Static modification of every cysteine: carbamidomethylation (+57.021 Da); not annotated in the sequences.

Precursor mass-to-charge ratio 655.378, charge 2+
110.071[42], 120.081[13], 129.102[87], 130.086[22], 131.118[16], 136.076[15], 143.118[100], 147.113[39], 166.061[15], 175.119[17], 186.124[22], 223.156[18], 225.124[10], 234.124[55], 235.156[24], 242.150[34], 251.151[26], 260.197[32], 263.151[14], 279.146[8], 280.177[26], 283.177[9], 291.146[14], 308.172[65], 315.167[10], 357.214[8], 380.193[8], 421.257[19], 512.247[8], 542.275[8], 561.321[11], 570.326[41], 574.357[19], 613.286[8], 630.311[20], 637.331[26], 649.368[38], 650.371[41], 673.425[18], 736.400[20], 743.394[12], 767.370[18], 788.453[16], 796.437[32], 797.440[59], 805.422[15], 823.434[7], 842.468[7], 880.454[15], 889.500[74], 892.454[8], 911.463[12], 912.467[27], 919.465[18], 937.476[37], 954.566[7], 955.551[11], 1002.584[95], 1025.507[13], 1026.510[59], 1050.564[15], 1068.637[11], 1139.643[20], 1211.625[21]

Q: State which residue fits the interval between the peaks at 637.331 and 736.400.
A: That is a gap of 99.069, so it matches valine (V) (residue mass 99.068).

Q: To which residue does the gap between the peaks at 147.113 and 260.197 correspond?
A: The separation is 113.084, consistent with leucine or isoleucine (L/I) at residue mass 113.084.

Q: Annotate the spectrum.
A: y1-18 at 129.10; y1-17 at 130.09; y1 at 147.11; a2 at 225.12; y2 at 260.20; y3-18 at 357.21; y5 at 574.36; b5 at 637.33; y6 at 673.43; b6 at 736.40; y7 at 788.45; b9 at 1050.56

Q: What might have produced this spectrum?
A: [Acetyl]-E[Glu->pyro-Glu]VRLN[Deamidated]VAKN[Deamidated]LK
ID confidence: 99%
Runners-up: none